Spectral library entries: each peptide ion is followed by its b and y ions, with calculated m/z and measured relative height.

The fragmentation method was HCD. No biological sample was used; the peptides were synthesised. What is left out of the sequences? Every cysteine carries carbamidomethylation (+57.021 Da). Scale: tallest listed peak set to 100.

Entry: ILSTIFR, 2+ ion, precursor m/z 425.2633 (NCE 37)
175.119, 33.13 <y1>
227.175, 10.11 <b2>
314.207, 0.42 <b3>
322.187, 10.17 <y2>
415.255, 0.71 <b4>
435.271, 8.00 <y3>
536.319, 11.21 <y4>
623.351, 100.00 <y5>
675.408, 0.14 <b6>
736.435, 29.15 <y6>

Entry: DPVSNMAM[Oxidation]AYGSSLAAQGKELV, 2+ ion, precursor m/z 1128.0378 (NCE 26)
213.087, 25.05 <b2>
312.155, 42.38 <b3>
399.187, 25.34 <b4>
513.230, 16.15 <b5>
545.329, 100.00 <y5>
644.271, 41.58 <b6>
673.388, 51.95 <y6>
715.308, 56.54 <b7>
744.425, 68.65 <y7>
815.462, 57.86 <y8>
862.343, 31.18 <b8>
928.546, 19.68 <y9>
933.380, 47.24 <b9>
972.464, 10.89 <y19++>
1012.956, 43.07 <b20++>
1015.578, 23.33 <y10>
1069.498, 58.40 <b21++>
1070.524, 30.20 <y21++>
1159.632, 70.07 <y12>
1322.695, 19.59 <y13>
1393.732, 20.02 <y14>

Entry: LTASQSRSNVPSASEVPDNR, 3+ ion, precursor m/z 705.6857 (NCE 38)
175.119, 31.96 <y1>
215.139, 23.71 <b2>
289.162, 100.00 <y2>
501.242, 55.22 <y4>
600.310, 34.13 <y5>
729.353, 9.83 <y6>
816.385, 30.86 <y7>
831.432, 7.83 <b8>
887.422, 26.10 <y8>
915.440, 10.83 <y17++>
945.475, 41.55 <b9>
950.959, 21.59 <y18++>
974.454, 32.25 <y9>
1001.483, 10.93 <y19++>
1044.543, 27.54 <b10>
1071.506, 45.73 <y10>

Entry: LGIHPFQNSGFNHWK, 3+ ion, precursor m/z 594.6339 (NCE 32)
147.113, 34.45 <y1>
171.113, 22.28 <b2>
235.629, 1.73 <y3++>
284.197, 3.58 <b3>
292.651, 4.04 <y4++>
333.192, 92.43 <y2>
366.185, 12.27 <y5++>
394.696, 19.76 <y6++>
397.221, 16.54 <b7++>
421.256, 100.00 <b4>
438.212, 24.67 <y7++>
454.243, 11.32 <b8++>
470.251, 41.09 <y3>
495.233, 10.26 <y8++>
497.759, 3.63 <b9++>
518.309, 10.01 <b5>
584.294, 42.11 <y4>
632.797, 4.44 <y10++>
665.377, 35.60 <b6>
681.323, 32.71 <y11++>
725.355, 3.59 <b13++>
731.362, 23.62 <y5>
749.852, 7.81 <y12++>
788.384, 74.22 <y6>
793.436, 43.65 <b7>
806.394, 2.04 <y13++>
818.394, 8.64 <b14++>
834.905, 8.88 <y14++>
875.416, 45.00 <y7>
907.478, 17.20 <b8>
989.459, 23.35 <y8>
994.510, 2.01 <b9>
1051.532, 6.93 <b10>
1117.517, 6.11 <y9>

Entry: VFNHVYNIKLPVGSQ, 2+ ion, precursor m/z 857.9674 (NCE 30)
147.076, 45.46 <y1>
234.108, 5.36 <y2>
247.144, 4.61 <b2>
291.130, 11.63 <y3>
390.198, 5.62 <y4>
487.251, 100.00 <y5>
498.246, 32.76 <b4>
597.314, 39.65 <b5>
600.335, 24.96 <y6>
614.846, 6.52 <b10++>
663.372, 4.52 <b11++>
677.878, 10.31 <y12++>
712.906, 6.68 <b12++>
728.430, 16.00 <y7>
734.899, 5.68 <y13++>
760.378, 13.07 <b6>
784.933, 2.74 <b14++>
808.433, 3.43 <y14++>
841.514, 7.51 <y8>
874.421, 17.90 <b7>
955.557, 6.52 <y9>
987.505, 28.03 <b8>
1115.600, 8.76 <b9>
1118.620, 23.16 <y10>
1217.689, 7.69 <y11>
1228.684, 16.27 <b10>

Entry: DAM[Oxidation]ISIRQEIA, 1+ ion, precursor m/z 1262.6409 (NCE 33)
187.071, 9.33 <b2>
334.107, 49.46 <b3>
447.191, 17.81 <b4>
534.223, 16.71 <b5>
616.341, 38.55 <y5>
729.425, 38.50 <y6>
803.408, 30.74 <b7>
816.457, 28.59 <y7>
929.541, 38.11 <y8>
1060.509, 38.06 <b9>
1147.614, 100.00 <y10>
1173.593, 22.08 <b10>

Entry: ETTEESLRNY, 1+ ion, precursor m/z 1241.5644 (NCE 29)
231.098, 8.60 <b2>
296.124, 10.80 <y2>
332.145, 4.26 <b3>
452.225, 17.31 <y3>
461.188, 12.00 <b4>
565.309, 17.59 <y4>
590.230, 14.28 <b5>
652.341, 100.00 <y5>
677.262, 14.75 <b6>
781.384, 89.79 <y6>
790.346, 8.03 <b7>
910.427, 10.88 <y7>
946.448, 71.92 <b8>
1011.474, 10.94 <y8>
1060.491, 56.15 <b9>
1112.522, 77.25 <y9>

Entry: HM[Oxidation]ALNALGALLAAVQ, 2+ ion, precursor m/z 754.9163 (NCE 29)
147.076, 17.53 <y1>
246.145, 12.54 <y2>
388.219, 3.42 <y4>
412.708, 22.69 <b8++>
448.226, 63.43 <b9++>
504.768, 100.00 <b10++>
561.310, 94.53 <b11++>
583.266, 2.35 <b5>
596.829, 58.15 <b12++>
632.348, 10.54 <b13++>
654.303, 3.70 <b6>
767.387, 6.63 <b7>
824.408, 5.76 <b8>
895.445, 42.36 <b9>
1008.530, 35.60 <b10>
1121.614, 9.51 <b11>
1192.651, 7.56 <b12>
1263.688, 11.12 <b13>

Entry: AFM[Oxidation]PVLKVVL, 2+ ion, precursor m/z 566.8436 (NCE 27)
132.102, 13.18 <y1>
219.113, 27.47 <b2>
231.170, 11.25 <y2>
330.239, 1.06 <y3>
366.148, 37.89 <b3>
384.273, 4.59 <y7++>
402.228, 2.18 <b7++>
451.762, 8.73 <b8++>
457.791, 44.12 <y8++>
458.334, 4.46 <y4>
501.296, 2.58 <b9++>
531.325, 1.92 <y9++>
562.269, 3.98 <b5>
571.418, 8.83 <y5>
670.486, 3.29 <y6>
675.353, 9.09 <b6>
767.539, 100.00 <y7>
803.448, 4.47 <b7>
902.517, 26.07 <b8>
914.574, 11.85 <y8>
1001.585, 10.97 <b9>

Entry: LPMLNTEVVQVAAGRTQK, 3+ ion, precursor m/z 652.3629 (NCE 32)
147.113, 40.84 <y1>
211.144, 30.08 <b2>
275.171, 7.33 <y2>
342.185, 13.84 <b3>
366.212, 10.68 <y7++>
415.746, 10.11 <y8++>
455.269, 5.82 <b4>
479.775, 6.98 <y9++>
569.312, 7.16 <b5>
589.342, 20.41 <y5>
660.379, 50.44 <y6>
670.359, 6.26 <b6>
693.889, 9.02 <y13++>
731.416, 100.00 <y7>
750.910, 27.00 <y14++>
799.402, 31.03 <b7>
807.452, 35.18 <y15++>
830.484, 48.29 <y8>
872.972, 36.96 <y16++>
898.470, 36.96 <b8>
958.543, 34.18 <y9>
997.539, 13.13 <b9>
1057.611, 11.92 <y10>
1125.597, 15.38 <b10>
1156.680, 5.97 <y11>